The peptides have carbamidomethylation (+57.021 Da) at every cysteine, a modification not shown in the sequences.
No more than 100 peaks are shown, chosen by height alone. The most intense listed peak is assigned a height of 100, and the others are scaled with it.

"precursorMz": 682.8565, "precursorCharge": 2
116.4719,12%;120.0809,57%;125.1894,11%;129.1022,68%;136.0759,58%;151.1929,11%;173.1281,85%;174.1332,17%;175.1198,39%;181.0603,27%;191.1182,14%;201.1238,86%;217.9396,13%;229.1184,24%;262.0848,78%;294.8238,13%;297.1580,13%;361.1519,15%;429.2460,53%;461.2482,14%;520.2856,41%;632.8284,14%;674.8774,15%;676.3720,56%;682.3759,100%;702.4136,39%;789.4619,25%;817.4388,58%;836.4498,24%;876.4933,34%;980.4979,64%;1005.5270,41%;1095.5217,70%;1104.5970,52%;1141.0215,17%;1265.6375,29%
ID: VGLDYDESVVIR, confident
Modified residues: none; Precursor mass error: +0.1 ppm; Matched intensity: 31%; Bond coverage: 6 of 11; Order not shown by the fragments: G2-L3, E7-I11
Peak annotations: 1095.5217: y9 | 129.1022: a2 | 980.4979: y8 | 136.0759: imm. Y | 817.4388: y7 | 702.4136: y6 | 175.1198: y1 | 1265.6375: y11

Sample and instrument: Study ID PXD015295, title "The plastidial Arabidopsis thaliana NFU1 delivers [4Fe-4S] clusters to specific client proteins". Organism: Arabidopsis thaliana. Peptides were produced with trypsin as the protease. Instrument for these spectra: Q Exactive. Charge deconvolution was applied to those fragments whose charge was readable.